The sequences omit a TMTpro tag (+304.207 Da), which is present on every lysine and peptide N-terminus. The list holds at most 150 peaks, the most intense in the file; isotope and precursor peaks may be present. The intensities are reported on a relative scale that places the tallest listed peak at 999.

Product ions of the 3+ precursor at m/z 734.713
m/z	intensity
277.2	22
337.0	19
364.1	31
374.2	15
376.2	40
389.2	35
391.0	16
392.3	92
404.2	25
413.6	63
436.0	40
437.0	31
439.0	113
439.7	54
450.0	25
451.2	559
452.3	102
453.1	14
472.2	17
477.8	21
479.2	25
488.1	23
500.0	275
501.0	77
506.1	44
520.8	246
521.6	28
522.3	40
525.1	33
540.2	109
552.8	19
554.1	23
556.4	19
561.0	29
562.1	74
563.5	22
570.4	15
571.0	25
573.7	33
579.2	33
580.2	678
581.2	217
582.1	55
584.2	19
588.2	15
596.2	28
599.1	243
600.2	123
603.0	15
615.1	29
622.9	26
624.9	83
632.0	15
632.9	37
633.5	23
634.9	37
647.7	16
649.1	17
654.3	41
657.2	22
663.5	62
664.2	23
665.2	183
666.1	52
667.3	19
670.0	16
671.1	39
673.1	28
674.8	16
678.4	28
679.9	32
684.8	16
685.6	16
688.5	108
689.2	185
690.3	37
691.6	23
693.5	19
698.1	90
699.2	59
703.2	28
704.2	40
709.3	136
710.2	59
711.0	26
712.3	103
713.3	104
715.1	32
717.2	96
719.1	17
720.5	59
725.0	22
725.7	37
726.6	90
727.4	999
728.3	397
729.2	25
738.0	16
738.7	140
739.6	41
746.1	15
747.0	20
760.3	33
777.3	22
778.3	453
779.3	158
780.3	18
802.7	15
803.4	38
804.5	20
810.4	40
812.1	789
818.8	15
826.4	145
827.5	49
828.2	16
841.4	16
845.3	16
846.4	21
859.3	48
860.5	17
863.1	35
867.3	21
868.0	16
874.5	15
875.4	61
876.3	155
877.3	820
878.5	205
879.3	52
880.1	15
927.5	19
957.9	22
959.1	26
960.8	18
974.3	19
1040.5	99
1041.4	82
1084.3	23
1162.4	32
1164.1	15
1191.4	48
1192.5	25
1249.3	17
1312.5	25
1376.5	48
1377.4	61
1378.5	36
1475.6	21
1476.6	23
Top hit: SSGEIVYC[+47.9847]GQVFEK (90%)
Mods: trioxidation on C8
Molecular formula: C84[13C]14H154N18[15N]4O32S
Calculated monoisotopic mass: 2201.1171 Da
Intensity explained: 64%
Protein match: Large ribosomal subunit protein eL20 (RPL18A, Q02543)
Position in protein: 57-70
Observed mass: 2201.117 Da
Peak identities:
392.3,b1
451.2,y1
452.3,y1 isotope
479.2,b2
520.8,b7++
580.2,y2
581.2,y2 isotope
596.2,b8++
624.9,b9++
665.2,b4
666.1,b4 isotope
689.2,b10++
709.3,y3-H2O
710.2,y3-H2O isotope
713.3,y9++
727.4,y3
728.3,y3 isotope
738.7,b11++
778.3,b5
779.3,b5 isotope
812.1,b12++
826.4,y4
827.5,y4 isotope
859.3,b6-H2O
860.5,b6-H2O isotope
876.3,b13++
877.3,b6
878.5,b6 isotope
1040.5,b7
1041.4,b7 isotope
1162.4,y7
1191.4,b8
1192.5,b8 isotope
1376.5,b10
1475.6,b11
1476.6,b11 isotope

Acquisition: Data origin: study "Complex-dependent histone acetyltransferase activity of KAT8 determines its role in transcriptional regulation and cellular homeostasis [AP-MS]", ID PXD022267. The sample was taken from Homo sapiens. Experimental condition: strain: THP-1; material: cells, anti-FLAG immunoprecipitate; treatment: anti-FLAG pull-down; mixed bait: parental, FLAG-KANSL2, FLAG-KANSL3, FLAG-KAT8. Enzyme: trypsin. Mass spectrometer: Orbitrap Fusion Lumos. Fragmentation method: CID. Fragment m/z values are accurate only to about 0.5.